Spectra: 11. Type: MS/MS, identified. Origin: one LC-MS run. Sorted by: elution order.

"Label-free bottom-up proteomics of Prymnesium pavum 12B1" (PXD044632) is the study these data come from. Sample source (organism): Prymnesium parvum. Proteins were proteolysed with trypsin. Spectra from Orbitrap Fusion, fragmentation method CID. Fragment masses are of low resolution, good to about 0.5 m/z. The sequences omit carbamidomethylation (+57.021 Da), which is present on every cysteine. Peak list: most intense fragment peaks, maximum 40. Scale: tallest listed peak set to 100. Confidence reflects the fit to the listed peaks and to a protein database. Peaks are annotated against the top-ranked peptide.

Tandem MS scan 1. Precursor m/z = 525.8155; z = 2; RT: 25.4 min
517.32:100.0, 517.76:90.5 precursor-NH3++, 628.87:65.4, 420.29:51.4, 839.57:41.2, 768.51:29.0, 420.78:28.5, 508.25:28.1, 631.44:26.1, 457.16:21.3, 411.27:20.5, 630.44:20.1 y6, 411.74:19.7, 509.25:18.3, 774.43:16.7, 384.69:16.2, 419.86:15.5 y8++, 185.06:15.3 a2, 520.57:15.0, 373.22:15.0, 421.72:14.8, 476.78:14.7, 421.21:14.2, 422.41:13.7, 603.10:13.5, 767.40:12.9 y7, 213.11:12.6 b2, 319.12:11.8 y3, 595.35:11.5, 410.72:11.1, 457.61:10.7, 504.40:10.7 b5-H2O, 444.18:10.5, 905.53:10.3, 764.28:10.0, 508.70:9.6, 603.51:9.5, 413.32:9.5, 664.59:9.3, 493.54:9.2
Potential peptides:
1. VLAHTPIATK (prob. 0.99)
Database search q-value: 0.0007
Protein: methylmalonate-semialdehyde dehydrogenase (CoA acylating) (AB1Y20_006034, A0AB34J4L3)
Taxon: Prymnesium parvum

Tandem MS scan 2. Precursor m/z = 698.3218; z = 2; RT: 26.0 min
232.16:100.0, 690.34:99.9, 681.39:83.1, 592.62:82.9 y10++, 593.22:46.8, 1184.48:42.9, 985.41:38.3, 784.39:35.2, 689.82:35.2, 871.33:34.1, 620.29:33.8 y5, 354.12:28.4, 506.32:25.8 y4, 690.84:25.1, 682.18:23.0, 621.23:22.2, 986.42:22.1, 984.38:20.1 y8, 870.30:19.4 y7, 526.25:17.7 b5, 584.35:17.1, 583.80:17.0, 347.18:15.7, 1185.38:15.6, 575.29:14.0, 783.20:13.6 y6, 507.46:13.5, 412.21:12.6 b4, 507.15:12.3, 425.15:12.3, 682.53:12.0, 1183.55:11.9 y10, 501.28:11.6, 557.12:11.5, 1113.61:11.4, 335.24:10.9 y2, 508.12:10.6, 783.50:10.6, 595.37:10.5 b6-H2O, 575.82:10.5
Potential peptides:
1. VIAQNSYNGNCR (prob. 0.99)
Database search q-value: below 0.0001
Protein: Fibronectin type-III domain-containing protein (AB1Y20_019659, A0AB34JV90)
Taxon: Prymnesium parvum

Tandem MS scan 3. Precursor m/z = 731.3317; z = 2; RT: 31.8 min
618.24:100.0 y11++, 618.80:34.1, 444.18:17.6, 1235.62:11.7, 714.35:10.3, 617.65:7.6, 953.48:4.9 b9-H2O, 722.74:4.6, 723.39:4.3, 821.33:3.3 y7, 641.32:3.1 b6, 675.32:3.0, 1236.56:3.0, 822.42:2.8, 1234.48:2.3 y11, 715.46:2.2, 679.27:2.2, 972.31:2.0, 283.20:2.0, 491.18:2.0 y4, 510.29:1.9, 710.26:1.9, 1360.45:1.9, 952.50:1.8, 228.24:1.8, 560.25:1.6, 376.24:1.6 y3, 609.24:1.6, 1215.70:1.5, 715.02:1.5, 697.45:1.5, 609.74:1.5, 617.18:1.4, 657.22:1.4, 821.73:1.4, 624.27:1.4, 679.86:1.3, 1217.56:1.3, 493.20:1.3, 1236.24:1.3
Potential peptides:
1. INPGQMSNEDQTK (prob. 0.90)
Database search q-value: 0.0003
Protein: DUF6815 domain-containing protein (AB1Y20_023403, A0AB34JDR4)
Taxon: Prymnesium parvum

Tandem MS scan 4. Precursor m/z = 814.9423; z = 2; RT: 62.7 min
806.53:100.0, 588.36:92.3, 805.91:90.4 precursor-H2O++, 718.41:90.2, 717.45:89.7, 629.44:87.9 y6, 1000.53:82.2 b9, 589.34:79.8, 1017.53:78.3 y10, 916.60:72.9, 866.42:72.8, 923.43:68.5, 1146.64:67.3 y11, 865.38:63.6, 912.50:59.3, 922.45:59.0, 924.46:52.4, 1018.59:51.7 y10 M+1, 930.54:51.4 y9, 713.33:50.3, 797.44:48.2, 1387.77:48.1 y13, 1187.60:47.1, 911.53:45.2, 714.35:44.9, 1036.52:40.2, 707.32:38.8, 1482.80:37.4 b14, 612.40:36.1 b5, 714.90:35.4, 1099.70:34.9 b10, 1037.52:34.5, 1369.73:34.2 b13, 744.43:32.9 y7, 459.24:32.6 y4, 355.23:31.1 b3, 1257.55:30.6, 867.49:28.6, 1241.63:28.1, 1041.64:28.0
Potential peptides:
1. KLLQESGEDVAQAIK (prob. 0.99)
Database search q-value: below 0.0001
Protein: Cation/H+ exchanger transmembrane domain-containing protein (AB1Y20_016835, A0AB34ID18)
Taxon: Prymnesium parvum

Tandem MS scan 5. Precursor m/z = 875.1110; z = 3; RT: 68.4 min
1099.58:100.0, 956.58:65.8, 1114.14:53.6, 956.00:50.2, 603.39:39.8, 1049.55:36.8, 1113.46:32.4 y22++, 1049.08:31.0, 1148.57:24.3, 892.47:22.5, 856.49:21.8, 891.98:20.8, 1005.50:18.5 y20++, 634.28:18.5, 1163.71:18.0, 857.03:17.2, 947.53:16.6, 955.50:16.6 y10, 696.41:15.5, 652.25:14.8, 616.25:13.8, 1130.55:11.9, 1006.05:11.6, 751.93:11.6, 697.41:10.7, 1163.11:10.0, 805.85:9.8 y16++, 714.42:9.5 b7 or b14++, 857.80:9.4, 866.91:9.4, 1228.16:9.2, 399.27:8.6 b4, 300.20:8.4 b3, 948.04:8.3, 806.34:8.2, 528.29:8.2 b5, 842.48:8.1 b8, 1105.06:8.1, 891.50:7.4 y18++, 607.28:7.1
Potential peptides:
1. VAEVESVQATNSVIQLHGGGTTNPSK (prob. 0.90)
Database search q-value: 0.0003
Protein: PBP domain-containing protein (AB1Y20_002553, A0AB34J9D1)
Taxon: Prymnesium parvum

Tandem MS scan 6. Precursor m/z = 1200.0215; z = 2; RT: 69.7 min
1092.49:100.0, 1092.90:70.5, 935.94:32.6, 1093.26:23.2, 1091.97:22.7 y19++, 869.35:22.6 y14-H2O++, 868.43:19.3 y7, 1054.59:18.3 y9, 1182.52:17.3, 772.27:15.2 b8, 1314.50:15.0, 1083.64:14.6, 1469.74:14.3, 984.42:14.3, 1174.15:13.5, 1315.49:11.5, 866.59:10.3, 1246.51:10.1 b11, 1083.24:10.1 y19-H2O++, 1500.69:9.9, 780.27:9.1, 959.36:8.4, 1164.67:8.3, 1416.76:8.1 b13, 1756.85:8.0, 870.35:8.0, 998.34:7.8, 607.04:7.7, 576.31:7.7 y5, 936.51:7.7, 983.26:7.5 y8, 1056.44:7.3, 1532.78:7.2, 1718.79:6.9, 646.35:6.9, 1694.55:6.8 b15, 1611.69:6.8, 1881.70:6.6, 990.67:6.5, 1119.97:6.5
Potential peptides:
1. TDPTDGGQQWCVADYEATKEK (prob. 0.90)
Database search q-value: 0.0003
Protein: Plasma membrane ATPase (AB1Y20_014485, A0AB34IDV0)
Taxon: Prymnesium parvum

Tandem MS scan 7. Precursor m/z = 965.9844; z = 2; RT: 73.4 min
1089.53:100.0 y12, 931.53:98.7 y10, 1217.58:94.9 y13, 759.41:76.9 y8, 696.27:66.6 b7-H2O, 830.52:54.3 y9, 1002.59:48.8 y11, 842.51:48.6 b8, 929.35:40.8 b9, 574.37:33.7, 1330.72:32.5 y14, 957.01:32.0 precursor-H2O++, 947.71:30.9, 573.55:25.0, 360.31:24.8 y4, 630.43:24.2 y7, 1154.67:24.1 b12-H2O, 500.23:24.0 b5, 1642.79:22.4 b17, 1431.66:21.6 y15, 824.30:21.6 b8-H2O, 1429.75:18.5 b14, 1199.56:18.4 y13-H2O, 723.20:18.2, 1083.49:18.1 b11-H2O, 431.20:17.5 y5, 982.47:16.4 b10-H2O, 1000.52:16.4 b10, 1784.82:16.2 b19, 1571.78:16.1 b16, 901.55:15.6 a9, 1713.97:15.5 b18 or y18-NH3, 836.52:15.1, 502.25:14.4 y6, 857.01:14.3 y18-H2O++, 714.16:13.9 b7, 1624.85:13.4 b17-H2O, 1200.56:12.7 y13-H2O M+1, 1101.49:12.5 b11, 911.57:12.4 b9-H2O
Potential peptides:
1. AEVEATLQSATAEQAAAAAK (prob. 0.99)
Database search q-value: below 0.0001
Protein: PH domain-containing protein (AB1Y20_016544, A0AB34IDU8)
Taxon: Prymnesium parvum

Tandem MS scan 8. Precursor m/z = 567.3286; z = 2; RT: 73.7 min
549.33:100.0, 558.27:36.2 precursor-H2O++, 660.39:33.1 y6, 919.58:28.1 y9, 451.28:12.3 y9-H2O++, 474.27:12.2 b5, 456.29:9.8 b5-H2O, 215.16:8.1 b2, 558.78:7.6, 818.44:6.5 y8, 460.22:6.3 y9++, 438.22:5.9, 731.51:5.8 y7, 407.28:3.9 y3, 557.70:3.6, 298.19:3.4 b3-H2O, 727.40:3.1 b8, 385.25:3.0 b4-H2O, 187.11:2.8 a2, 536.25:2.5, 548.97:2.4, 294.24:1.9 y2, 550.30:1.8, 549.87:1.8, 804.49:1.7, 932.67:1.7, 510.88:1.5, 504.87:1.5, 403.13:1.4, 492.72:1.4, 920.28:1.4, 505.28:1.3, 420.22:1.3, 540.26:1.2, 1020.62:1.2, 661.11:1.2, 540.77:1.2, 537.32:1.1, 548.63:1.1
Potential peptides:
1. LTTSAPGVLFK (prob. 0.99)
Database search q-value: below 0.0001

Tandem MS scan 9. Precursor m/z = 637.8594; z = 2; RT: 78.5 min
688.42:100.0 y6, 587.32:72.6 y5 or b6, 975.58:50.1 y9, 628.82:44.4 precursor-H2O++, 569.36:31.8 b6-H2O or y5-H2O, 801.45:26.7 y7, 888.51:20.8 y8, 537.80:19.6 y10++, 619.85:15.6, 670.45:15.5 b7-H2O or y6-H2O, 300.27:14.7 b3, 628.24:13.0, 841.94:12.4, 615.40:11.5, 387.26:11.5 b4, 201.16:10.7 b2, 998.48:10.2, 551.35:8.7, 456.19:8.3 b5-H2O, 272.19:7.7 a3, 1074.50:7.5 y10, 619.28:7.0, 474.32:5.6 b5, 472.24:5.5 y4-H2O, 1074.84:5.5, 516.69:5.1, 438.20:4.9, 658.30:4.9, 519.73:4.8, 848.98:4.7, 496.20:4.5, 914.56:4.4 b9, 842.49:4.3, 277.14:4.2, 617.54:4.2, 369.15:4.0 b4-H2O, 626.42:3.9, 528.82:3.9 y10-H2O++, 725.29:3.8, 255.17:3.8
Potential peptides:
1. SLVSSITPETIK (prob. 0.99)
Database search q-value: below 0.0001
Protein: Major vault protein (AB1Y20_012266, A0AB34IRM6)
Taxon: Prymnesium parvum

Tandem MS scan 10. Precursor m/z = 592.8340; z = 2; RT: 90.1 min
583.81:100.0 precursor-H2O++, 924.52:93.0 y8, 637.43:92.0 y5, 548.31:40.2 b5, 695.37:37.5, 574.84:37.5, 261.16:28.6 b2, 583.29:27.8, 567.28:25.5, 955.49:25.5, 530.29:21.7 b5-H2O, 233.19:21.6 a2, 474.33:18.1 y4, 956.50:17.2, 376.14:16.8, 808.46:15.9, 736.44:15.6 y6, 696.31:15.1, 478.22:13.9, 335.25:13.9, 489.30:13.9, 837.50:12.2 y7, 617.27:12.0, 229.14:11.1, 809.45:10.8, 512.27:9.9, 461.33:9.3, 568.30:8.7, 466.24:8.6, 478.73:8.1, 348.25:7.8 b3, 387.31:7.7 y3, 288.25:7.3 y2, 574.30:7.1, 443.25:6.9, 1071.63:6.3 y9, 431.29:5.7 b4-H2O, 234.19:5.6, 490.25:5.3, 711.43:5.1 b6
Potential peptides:
1. IFSTVYSVLR (prob. 0.99)
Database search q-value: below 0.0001
Protein: Solute carrier family 35 member B1 (AB1Y20_015239, A0AB34JX87)
Taxon: Prymnesium parvum

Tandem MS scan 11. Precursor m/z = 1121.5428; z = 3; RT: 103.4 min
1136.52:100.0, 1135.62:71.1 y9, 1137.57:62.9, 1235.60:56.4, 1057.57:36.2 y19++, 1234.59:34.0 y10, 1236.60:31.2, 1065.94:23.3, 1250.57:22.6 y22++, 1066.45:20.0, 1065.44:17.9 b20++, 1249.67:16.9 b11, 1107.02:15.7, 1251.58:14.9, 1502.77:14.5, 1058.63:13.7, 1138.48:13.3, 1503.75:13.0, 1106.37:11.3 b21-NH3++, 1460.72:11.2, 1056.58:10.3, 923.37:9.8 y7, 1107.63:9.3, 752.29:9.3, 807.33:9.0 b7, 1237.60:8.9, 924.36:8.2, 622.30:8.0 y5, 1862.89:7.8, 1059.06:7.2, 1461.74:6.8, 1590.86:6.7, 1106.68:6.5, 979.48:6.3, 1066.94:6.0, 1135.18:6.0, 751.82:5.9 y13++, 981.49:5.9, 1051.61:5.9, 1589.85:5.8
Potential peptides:
1. LQHISLDGQEQPIEESGPGIVPDWDYVNAR (prob. 0.90)
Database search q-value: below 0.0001
Protein: cGMP-dependent protein kinase (AB1Y20_004372, A0AB34IWC7)
Taxon: Prymnesium parvum